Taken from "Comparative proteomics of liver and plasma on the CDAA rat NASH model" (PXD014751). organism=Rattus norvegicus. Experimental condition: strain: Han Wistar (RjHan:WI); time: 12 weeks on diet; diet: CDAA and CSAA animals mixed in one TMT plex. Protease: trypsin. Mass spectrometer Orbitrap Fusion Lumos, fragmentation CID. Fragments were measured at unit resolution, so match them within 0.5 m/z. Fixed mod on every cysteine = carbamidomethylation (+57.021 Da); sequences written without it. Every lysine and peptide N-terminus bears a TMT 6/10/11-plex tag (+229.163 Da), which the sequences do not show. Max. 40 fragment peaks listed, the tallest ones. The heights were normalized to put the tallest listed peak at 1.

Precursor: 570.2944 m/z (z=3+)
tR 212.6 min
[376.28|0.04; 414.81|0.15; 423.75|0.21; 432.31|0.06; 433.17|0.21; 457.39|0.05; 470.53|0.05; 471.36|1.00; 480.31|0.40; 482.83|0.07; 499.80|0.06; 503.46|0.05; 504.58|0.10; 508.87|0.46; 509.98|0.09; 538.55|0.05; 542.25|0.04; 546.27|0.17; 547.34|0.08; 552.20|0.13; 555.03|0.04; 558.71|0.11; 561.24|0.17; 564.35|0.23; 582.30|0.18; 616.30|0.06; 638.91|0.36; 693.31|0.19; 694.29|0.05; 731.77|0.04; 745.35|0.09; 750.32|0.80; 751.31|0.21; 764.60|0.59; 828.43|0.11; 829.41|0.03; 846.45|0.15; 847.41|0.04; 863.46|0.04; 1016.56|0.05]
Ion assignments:
433.17  y3 +NHY
546.27  y4 +L
693.31  y5 +F
750.32  y6 +G
863.46  y7 +L
482.83  y8^2 +T
616.30  b4
745.35  b5 +E
846.45  b6 +T
423.75  b6^2
480.31  b7^2 +L
1016.56  b8 +G
508.87  b8^2
582.30  b9^2 +F
638.91  b10^2 +L
764.60  b12^2 +NH
828.43  b6-H2O
414.81  b6-H2O^2
471.36  b7-H2O^2
499.80  b8-H2O^2
564.35  prec-H2O^3
694.29  y5+i
751.31  y6+i
829.41  b6-H2O+i
847.41  b6+i
First choice: SDALETLGFLNHY [very high]
Molecular formula: C75[13C]4H118N17[15N]O24 | Intensity explained: 84% | Cleavages seen: 8 of 12 | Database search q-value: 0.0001 | Specificity: one end was not made by the enzyme